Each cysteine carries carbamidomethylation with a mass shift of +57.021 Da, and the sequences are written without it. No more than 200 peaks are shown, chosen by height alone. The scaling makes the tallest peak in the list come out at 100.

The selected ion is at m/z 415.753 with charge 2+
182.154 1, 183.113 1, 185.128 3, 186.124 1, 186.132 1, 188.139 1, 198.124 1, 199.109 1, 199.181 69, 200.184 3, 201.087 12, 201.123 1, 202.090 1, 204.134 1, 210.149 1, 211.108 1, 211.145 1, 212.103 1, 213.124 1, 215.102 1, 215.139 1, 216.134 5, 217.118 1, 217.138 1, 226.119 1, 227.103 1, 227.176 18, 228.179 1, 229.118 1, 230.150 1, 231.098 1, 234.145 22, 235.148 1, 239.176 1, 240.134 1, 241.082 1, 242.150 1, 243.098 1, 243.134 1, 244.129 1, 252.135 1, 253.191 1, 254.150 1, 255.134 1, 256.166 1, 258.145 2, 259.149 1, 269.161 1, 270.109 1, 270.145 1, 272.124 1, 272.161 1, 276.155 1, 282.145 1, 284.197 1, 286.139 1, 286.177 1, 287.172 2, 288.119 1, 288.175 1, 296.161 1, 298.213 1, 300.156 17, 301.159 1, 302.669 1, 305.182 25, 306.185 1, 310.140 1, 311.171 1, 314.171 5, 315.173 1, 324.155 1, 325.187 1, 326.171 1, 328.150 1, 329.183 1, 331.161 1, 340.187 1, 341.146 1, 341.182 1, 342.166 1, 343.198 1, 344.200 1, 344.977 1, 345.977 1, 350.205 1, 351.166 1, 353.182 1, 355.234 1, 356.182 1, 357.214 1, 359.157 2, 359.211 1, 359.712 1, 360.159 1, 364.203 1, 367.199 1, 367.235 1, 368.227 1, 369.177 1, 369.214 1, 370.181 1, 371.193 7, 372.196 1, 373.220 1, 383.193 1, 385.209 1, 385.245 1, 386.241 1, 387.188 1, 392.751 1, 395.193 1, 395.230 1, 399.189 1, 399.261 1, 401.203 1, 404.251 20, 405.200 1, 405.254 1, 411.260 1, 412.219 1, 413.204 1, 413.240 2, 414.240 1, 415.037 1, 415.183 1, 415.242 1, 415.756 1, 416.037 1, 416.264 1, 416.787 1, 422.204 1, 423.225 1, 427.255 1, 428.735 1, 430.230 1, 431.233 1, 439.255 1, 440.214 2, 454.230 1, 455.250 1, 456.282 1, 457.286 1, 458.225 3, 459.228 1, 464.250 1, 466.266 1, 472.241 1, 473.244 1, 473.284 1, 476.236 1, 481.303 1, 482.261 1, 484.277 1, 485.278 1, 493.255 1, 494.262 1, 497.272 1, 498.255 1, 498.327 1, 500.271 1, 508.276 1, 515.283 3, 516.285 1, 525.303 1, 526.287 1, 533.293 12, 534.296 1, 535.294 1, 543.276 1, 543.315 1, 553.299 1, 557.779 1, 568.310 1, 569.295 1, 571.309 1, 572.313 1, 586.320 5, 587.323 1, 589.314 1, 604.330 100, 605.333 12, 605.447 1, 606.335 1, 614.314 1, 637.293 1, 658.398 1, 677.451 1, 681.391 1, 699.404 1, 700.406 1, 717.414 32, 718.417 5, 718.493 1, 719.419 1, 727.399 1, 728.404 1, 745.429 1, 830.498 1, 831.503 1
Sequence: LLAEVASK [99%]
Chemical formula: C37H67N9O12 | Share of listed intensity explained: 89% | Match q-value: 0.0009 | Species: Chaetomium thermophilum | Measured neutral mass: 829.491 Da | Residues whose order the peaks leave open: S7-K8
Matched peaks: 185.128: int. LA, 186.132: int. LA M+1, 199.181: a2+, 200.184: a2+ M+1, 201.087: int. AE, 201.123: int. EV-CO, 202.090: int. AE M+1, 211.108: int. EV-H2O, 216.134: y2-H2O+, 217.118: y2-NH3+, 217.138: y2-H2O+ M+1, 227.176: b2+, 228.179: b2+ M+1, 229.118: int. EV, 234.145: y2+, 235.148: y2+ M+1, 258.145: y5-H2O++, 282.145: int. AEV-H2O, 287.172: y3-H2O+, 288.175: y3-H2O+ M+1, 296.161: int. LAE-H2O, 298.213: b3+, 300.156: int. AEV, 301.159: int. AEV M+1, 302.669: y6++, 305.182: y3+, 306.185: y3+ M+1, 314.171: int. LAE, 315.173: int. LAE M+1, 350.205: y7-H2O++, 359.211: y7++, 359.712: y7++ M+1, 371.193: int. AEVA, 372.196: int. AEVA M+1, 386.241: y4-H2O+, 387.188: int. EVAS, 399.261: a4+, 404.251: y4+, 405.254: y4+ M+1, 413.240: int. LAEV, 414.240: int. LAEV M+1, 415.242: int. LAEV M+2, 415.756: precursor++, 427.255: b4+, 515.283: y5-H2O+, 516.285: y5-H2O+ M+1, 533.293: y5+, 534.296: y5+ M+1, 535.294: y5+ M+2, 586.320: y6-H2O+, 587.323: y6-H2O+ M+1, 604.330: y6+, 605.333: y6+ M+1, 606.335: y6+ M+2, 699.404: y7-H2O+, 700.406: y7-H2O+ M+1, 717.414: y7+, 718.417: y7+ M+1, 719.419: y7+ M+2, 830.498: precursor+, 831.503: precursor+ M+1

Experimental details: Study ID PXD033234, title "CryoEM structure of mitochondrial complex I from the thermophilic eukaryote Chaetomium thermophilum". The specimen is from Thermochaetoides thermophila. Sample details: material: purified mitochondrial complex I. Digestion: trypsin. Instrument = Orbitrap Fusion Lumos; fragmentation = HCD.